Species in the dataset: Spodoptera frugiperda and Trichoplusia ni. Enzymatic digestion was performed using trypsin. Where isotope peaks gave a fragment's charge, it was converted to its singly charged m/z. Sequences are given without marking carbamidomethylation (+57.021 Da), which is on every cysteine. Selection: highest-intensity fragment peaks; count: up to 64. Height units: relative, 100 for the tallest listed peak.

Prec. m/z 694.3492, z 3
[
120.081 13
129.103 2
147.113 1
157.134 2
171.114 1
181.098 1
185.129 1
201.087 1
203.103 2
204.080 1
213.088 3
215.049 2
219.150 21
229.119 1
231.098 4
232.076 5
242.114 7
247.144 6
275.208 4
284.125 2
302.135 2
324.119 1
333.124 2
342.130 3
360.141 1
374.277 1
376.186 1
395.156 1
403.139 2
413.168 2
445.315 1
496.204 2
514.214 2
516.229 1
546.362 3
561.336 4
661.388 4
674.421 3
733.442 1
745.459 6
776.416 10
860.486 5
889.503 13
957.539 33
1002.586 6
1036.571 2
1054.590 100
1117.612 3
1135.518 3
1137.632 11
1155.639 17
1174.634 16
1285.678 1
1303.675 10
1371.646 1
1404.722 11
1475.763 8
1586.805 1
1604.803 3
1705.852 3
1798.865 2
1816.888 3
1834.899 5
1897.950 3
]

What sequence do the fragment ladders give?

Since the precursor at m/z 694.3492 has charge 3+, its neutral mass is 2080.026 Da.

y ladder, starting at 19.018 for water plus a proton, read from the C-terminus:
y1 147.113: +128.095 = K
y2 275.208: +128.095 = K
y3 374.277: +99.069 = V
y4 445.315: +71.038 = A
y5 546.362: +101.047 = T
y6 661.388: +115.026 = D
y7 776.416: +115.028 = D
y8 889.503: +113.087 = L/I
y9 1002.586: +113.083 = L/I
y10 1117.612: +115.026 = D
y11 1174.634: +57.022 = G
y12 1303.675: +129.041 = E
y13 1404.722: +101.047 = T
y14 1475.763: +71.041 = A
y15 1604.803: +129.040 = E
y16 1705.852: +101.049 = T
y17 1834.899: +129.047 = E
Remainder from the last y ion to MH+: 246.13 = a gap that could be F + V

Beginning at a proton (1.007), read the b ions from the N-terminus:
b2 247.144: +246.137 = a gap that could be F + V
b3 376.186: +129.042 = E

What the steps support is [246.137]ETEATEGDLLDDTAVKK; they leave the rest open. L stands for leucine or isoleucine, which have the same mass.

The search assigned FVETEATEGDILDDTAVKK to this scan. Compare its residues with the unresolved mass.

246.137: FV, 246.137 by calculation
Calculated mass 2080.021 Da; observed 2080.026 Da.

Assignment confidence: high
Ions assigned: F immonium 120.081; y1-H2O 129.103; y1 147.113; a2 219.150; b2 247.144; y2 275.208; internal TEA-H2O 284.125; internal TEA 302.135; internal ETE-H2O 342.130; internal ETE 360.141; y3 374.277; b3 376.186; y4 445.315; y5 546.362; y6 661.388; y7 776.416; y8 889.503; y9 1002.586; y10 1117.612; y11 1174.634; y12 1303.675; y13 1404.722; y14 1475.763; y15-H2O 1586.805; y15 1604.803; y16 1705.852; y17-H2O 1816.888; y17 1834.899